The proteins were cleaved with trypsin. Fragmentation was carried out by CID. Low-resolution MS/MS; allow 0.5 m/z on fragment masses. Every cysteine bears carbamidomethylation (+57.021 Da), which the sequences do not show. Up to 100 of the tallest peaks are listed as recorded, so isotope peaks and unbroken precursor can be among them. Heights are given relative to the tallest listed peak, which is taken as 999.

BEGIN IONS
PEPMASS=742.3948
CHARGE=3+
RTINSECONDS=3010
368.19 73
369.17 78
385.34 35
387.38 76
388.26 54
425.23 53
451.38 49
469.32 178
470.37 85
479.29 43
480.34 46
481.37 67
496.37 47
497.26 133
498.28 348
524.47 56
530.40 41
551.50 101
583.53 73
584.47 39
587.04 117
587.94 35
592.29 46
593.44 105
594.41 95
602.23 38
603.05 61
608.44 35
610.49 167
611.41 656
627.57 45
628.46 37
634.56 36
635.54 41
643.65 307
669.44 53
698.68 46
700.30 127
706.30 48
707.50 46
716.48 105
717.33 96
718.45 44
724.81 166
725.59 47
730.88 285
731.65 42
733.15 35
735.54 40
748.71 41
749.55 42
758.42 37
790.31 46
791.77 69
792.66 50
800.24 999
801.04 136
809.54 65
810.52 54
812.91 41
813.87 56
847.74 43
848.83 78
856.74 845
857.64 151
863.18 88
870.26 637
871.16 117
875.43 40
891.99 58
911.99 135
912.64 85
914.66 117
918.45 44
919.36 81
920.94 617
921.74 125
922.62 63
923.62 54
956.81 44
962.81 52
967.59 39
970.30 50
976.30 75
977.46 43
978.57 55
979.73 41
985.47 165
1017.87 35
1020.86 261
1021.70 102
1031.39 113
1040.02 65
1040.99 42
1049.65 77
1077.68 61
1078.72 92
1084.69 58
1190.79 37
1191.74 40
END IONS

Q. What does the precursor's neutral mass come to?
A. The m/z less the proton mass (1.00728), all multiplied by 3, is 2224.163 Da.

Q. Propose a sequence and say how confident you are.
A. QGAEQIEAILASFRQNPPQK, probability 99%

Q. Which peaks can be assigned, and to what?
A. y14++ = 800.24, y15++ = 856.74, y16++ = 920.94, y11++ = 643.65, y18++ = 1020.86, y4 = 469.32, y17++ = 985.47, b5-NH3 = 497.26, y12++ = 700.30, y10++ = 587.04, y9++ = 551.50

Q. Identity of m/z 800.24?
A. The signal at m/z 800.24 corresponds to y14++, namely the last 14 residues (EAILASFRQNPPQK), charge 2+.

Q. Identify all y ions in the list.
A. y4, y9, y10, y11, y12, y14, y15, y16, y17 and y18.

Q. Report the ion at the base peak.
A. The annotation at m/z 800.24 is y14++, which stands for the last 14 residues (EAILASFRQNPPQK), charge 2+.

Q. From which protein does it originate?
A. Phosphoglucomutase (pgcA, P18159), residues 467 to 486.